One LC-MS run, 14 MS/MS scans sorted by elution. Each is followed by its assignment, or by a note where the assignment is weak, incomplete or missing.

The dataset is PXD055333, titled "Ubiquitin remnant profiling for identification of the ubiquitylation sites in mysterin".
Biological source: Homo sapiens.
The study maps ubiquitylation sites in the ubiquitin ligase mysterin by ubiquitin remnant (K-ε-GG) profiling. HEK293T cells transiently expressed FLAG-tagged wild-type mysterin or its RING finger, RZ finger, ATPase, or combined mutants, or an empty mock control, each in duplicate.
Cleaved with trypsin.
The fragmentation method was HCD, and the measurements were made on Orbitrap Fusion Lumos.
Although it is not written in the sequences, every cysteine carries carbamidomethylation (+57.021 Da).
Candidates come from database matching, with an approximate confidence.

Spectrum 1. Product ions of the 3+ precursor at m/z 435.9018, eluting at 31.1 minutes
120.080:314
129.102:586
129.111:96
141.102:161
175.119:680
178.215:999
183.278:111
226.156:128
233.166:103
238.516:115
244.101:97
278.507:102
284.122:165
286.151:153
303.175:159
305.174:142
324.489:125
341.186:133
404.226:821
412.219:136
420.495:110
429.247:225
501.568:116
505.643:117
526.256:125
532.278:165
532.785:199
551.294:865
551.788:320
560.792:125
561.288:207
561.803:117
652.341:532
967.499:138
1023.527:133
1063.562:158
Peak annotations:
y(4) 551.294
y(3) 404.226
y(1) 175.119
y(5) 652.341
immonium F 120.080
int PGE 284.122
y(2) 303.175
y(2)-NH3 286.151
b(4) 412.219
y(7) 1023.527
b(2) 226.156
Assignment: KPGEK(+114.04)TFTQR
Match probability: 90%
Other possibilities: K(+114.04)PGEKTFTQR [5%]
Mods: a diglycine remnant of ubiquitin on K5 | Chemical formula: C56H92N18O18 | Theoretical neutral mass: 1304.6837 Da | Intensity explained: 46% | Cleavages seen: 8 of 9 | Precursor neutral mass: 1304.684 Da | Order not shown by the fragments: K1-P2

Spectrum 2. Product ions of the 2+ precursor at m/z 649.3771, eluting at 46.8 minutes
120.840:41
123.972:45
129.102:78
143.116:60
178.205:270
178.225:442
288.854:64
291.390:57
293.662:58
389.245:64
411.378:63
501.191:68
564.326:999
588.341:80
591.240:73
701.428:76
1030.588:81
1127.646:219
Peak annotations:
y(9)++ 564.326
y(9) 1127.646
y(8) 1030.588
y(5) 588.341
y(1)-H2O 129.102
y(6) 701.428
a(2) 143.116
Assignment: VAPSK(+114.04)LEALQK
Match probability: 90%
Mods: a diglycine remnant of ubiquitin on K5 | Chemical formula: C57H100N16O18 | Theoretical neutral mass: 1296.7401 Da | Intensity explained: 56% | Cleavages seen: 4 of 10 | Precursor neutral mass: 1296.740 Da | Order not shown by the fragments: V1-A2, S4-K5, E7-K11

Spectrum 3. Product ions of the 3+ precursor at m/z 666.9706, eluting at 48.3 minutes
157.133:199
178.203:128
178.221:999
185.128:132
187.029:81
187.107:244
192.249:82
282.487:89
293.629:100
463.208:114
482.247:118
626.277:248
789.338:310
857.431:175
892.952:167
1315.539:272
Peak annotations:
y(5) 789.338
y(10) 1315.539
y(4) 626.277
a(2) 157.133
b(2) 185.128
y(3) 463.208
Assignment: ALEQK(+114.04)PDDAQYYCQR
Match probability: 90%
Mods: a diglycine remnant of ubiquitin on K5 | Chemical formula: C84H127N25O30S | Theoretical neutral mass: 1997.8901 Da | Intensity explained: 37% | Cleavages seen: 5 of 14 | Precursor neutral mass: 1997.890 Da | Order not shown by the fragments: A1-L2, E3-K5, P6-Q10, C13-R15

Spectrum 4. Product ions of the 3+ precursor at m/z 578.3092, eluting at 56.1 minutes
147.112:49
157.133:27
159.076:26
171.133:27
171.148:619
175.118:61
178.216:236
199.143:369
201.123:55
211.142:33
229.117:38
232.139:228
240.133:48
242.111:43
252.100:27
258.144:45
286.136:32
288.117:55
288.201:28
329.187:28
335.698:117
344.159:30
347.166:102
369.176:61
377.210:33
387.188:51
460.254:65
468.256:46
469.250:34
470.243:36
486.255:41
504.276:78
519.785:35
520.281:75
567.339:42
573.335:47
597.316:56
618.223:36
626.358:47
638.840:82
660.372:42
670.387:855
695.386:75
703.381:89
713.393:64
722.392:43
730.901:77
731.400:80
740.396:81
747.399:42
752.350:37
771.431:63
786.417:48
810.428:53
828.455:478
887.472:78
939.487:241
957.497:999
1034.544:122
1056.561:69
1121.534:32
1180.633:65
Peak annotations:
y(8) 1034.544
y(9)++ 638.840
y(6) 740.396
y(11)++ 13C 731.400
y(7) 887.472
y(11)++ 730.901
y(10)++ 695.386
y(1) 147.112
y(12)-NH3++ 786.417
y(5) 626.358
y(6)-H2O 722.392
b(4) 344.159
Assignment: GSQALK(+114.04)FFNTHQLK
Match probability: 90%
Mods: a diglycine remnant of ubiquitin on K6 | Chemical formula: C78H121N23O22 | Theoretical neutral mass: 1731.9057 Da | Intensity explained: 12% | Cleavages seen: 8 of 13 | Precursor neutral mass: 1731.906 Da | Order not shown by the fragments: G1-Q3, T10-L13
Likely co-fragmented peptide: VVEGTPLIDGR, 2+, precursor 578.32. Ions: y(1) 175.118, b(2) 199.143, y(2) 232.139, y(3) 347.166, b(5) 486.255, y(5) 573.335, y(6) 670.387, y(7) 771.431, y(8) 828.455, y(9) 957.497, y(10) 1056.561

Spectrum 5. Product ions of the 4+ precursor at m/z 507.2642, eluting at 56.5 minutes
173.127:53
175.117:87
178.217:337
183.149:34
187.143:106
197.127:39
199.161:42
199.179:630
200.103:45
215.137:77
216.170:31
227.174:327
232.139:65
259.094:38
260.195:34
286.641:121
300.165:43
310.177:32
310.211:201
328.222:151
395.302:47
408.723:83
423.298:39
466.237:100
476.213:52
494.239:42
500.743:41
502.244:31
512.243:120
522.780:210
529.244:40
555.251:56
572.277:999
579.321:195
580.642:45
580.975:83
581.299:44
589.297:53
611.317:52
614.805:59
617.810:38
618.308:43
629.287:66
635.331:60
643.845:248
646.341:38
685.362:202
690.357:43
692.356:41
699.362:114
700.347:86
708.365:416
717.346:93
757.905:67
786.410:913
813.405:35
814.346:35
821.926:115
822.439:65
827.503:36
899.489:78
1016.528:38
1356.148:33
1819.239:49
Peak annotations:
y(10)++ 708.365
y(9)++ 643.845
y(7)++ 522.780
y(8)++ 579.321
b(6) 512.243
y(13)++ 821.926
y(10)-H2O++ 699.362
y(6)++ 466.237
y(1) 175.117
y(14)+++ 13C 580.975
y(5)++ 408.723
y(11)++ 757.905
y(9)-NH3++ 635.331
b(7) 611.317
b(2) 200.103
y(14)+++ 580.642
b(6)-H2O 494.239
y(13)-NH3++ 813.405
Assignment: AQSPGAVEEILDRENK(+114.04)R
Match probability: 99%
Mods: a diglycine remnant of ubiquitin on K16 | Chemical formula: C83H140N28O31 | Theoretical neutral mass: 2025.0239 Da | Intensity explained: 27% | Cleavages seen: 11 of 16 | Precursor neutral mass: 2025.028 Da | Order not shown by the fragments: A1-Q2, G5-A6, R13-K16

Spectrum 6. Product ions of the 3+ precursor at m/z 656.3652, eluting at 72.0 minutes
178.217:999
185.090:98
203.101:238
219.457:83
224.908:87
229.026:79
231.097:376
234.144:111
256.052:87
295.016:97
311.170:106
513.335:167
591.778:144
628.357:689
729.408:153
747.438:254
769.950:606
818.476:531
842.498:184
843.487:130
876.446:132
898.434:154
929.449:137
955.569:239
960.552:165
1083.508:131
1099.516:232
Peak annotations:
y(14)++ 769.950
y(15)++ 818.476
b(2) 231.097
y(6) 747.438
a(2) 203.101
y(8) 960.552
b(9)-H2O 876.446
y(2) 234.144
Assignment: TETPPPLASLNVSK(+114.04)LASK
Match probability: 80%
Other possibilities: TETPPPLASLNVSKLASK(+114.04) [10%]
Precursor neutral mass: 1966.074 Da

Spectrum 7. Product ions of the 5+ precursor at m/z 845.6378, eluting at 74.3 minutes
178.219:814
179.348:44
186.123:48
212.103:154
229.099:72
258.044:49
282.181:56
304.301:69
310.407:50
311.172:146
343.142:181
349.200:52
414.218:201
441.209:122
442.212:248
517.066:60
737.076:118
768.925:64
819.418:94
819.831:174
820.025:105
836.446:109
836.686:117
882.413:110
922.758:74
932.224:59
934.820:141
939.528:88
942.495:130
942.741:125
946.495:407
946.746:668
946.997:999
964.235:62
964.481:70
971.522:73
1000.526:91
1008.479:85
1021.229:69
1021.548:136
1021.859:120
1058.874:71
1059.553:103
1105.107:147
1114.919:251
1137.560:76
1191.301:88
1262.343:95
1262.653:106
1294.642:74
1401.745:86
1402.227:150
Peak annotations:
y(29)+++ 1114.919
b(4) 442.212
a(4) 414.218
b(3) 343.142
y(19)++ 1105.107
int PNV 311.172
y(24)+++ 934.820
int PNTQ 441.209
y(19)+++ 737.076
b(8) 882.413
y(31)+++ 1191.301
y(16)++ 939.528
y(24)++ 1401.745
b(18)++ 1008.479
b(12) 1294.642
b(2) 229.099
y(27)+++ 1058.874
int PAI 282.181
Assignment: MPNVPNTQPAIMKPTEEHPAYTQIAK(+114.04)EHALAQAELLK
Match probability: 65%
Other possibilities: MPNVPNTQPAIMKPTEEHPAYTQIAKEHALAQAELLK(+114.04) [25%]
Precursor neutral mass: 4223.153 Da

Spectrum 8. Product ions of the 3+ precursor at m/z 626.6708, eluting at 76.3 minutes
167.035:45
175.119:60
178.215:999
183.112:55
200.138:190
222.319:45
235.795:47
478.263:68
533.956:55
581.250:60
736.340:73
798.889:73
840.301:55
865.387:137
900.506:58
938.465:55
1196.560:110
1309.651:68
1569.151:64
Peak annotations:
a(2) 200.138
y(7) 865.387
y(10) 1196.560
y(6) 736.340
y(4) 478.263
y(11) 1309.651
y(1) 175.119
Assignment: NIVK(+114.04)LFAIEEETTTR
Match probability: 90%
Mods: a diglycine remnant of ubiquitin on K4 | Chemical formula: C82H136N22O28 | Theoretical neutral mass: 1876.9894 Da | Intensity explained: 30% | Cleavages seen: 6 of 14 | Precursor neutral mass: 1876.991 Da | Order not shown by the fragments: N1-K4, F6-I8

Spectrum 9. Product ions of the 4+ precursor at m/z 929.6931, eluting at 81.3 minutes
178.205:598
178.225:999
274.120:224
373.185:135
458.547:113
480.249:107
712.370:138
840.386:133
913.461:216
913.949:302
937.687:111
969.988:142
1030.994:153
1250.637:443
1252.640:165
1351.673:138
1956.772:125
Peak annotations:
y(11) 1250.637
b(2) 274.120
y(16)++ 913.461
y(17)++ 969.988
y(6) 712.370
y(12) 1351.673
b(3) 373.185
Assignment: SWVNQMESQTGEASK(+114.04)LPYDVTPEQALAHEEVK
Match probability: 60%
Precursor neutral mass: 3714.743 Da

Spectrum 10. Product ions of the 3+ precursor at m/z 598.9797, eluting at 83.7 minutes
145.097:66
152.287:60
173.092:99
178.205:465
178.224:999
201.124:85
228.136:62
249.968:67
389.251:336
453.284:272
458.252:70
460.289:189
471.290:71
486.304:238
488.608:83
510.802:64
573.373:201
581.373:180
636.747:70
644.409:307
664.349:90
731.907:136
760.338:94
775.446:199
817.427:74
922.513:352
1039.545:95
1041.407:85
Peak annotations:
y(7) 922.513
y(2) 389.251
y(5) 644.409
y(4) 573.373
y(6) 775.446
y(3) 460.289
b(2) 173.092
a(2) 145.097
Assignment: TAMNVNEIFMAIAK(+114.04)K
Match probability: 95%
Other possibilities: TAMNVNEIFMAIAKK(+114.04) [5%]
Mods: a diglycine remnant of ubiquitin on K14 | Chemical formula: C78H131N21O23S2 | Theoretical neutral mass: 1793.9168 Da | Intensity explained: 34% | Cleavages seen: 7 of 14 | Precursor neutral mass: 1793.917 Da | Order not shown by the fragments: T1-A2, M3-I8, K14-K15

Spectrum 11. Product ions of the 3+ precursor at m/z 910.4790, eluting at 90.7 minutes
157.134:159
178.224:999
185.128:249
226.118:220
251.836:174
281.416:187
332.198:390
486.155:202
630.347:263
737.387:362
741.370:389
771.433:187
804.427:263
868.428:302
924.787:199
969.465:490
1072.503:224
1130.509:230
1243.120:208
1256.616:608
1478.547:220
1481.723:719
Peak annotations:
y(13) 1481.723
y(11) 1256.616
y(8) 969.465
b(3) 332.198
y(13)++ 741.370
y(6) 737.387
y(7) 868.428
b(2) 185.128
int PQ 226.118
a(2) 157.134
Assignment: AIFLFVDK(+114.04)TVPQSSLTMGQLYEK
Match probability: 90%
Mods: a diglycine remnant of ubiquitin on K8 | Chemical formula: C125H197N29O37S | Theoretical neutral mass: 2728.4146 Da | Intensity explained: 54% | Cleavages seen: 7 of 22 | Precursor neutral mass: 2728.415 Da | Order not shown by the fragments: A1-I2, L4-V10, P11-Q12, S13-L15, G18-K23

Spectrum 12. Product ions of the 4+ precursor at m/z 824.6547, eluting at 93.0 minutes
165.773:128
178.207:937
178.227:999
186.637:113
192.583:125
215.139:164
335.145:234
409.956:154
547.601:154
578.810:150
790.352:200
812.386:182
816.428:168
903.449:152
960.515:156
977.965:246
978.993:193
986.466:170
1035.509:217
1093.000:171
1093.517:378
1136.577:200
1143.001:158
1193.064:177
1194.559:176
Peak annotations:
y(15)++ 977.965
y(2) 335.145
y(16)++ 1035.509
y(6) 790.352
y(19)++ 1193.064
y(17)++ 1093.000
a(2) 215.139
y(7) 903.449
Assignment: EILVGDVGQTVDDPYATFVK(+114.04)MLPDKDCR
Match probability: 90%
Mods: a diglycine remnant of ubiquitin on K20 | Chemical formula: C143H227N37O48S2 | Theoretical neutral mass: 3294.5901 Da | Intensity explained: 26% | Cleavages seen: 7 of 27 | Precursor neutral mass: 3294.590 Da | Order not shown by the fragments: E1-Q9, T10-V11, P14-M21, P23-D26, C27-R28

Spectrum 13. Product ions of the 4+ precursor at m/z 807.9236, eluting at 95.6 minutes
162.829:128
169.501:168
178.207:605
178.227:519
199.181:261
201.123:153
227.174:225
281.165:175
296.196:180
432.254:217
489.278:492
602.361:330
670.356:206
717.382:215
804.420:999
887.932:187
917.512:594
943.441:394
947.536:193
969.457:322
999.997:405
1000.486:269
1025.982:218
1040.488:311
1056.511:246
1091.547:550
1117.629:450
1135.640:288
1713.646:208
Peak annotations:
y(8) 804.420
y(9) 917.512
b(18)-NH3++ 1091.547
y(5) 489.278
y(11) 1117.629
b(16)++ 999.997
b(15)++ 943.441
y(6) 602.361
a(2) 199.181
b(17)++ 1056.511
b(2) 227.174
y(4) 432.254
y(7) 717.382
int LS 201.123
Assignment: LLNKPENCCGLK(+114.04)ESQILSLLSDIGSGIR
Match probability: 50%
Other possibilities: LLNK(+114.04)PENCCGLKESQILSLLSDIGSGIR [40%]
Precursor neutral mass: 3227.665 Da

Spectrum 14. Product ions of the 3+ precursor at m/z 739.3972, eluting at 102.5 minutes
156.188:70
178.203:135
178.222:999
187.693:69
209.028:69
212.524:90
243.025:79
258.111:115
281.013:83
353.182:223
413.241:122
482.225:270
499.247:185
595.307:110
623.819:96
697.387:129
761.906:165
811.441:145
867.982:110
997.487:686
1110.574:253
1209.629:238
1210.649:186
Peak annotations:
y(7) 997.487
b(4) 482.225
y(8) 1110.574
y(9) 1209.629
b(3) 353.182
y(7)++ 499.247
y(12)++ 761.906
y(13)++ 811.441
y(11)++ 697.387
int LVEA 413.241
int QE 258.111
y(14)++ 867.982
b(5) 595.307
Assignment: (-17.03)-QIQELVEAIVLPMNHK(+114.04)EK
Match probability: 80%
Other possibilities: (-17.03)-QIQELVEAIVLPMNHKEK(+114.04) [5%]
Precursor neutral mass: 2215.170 Da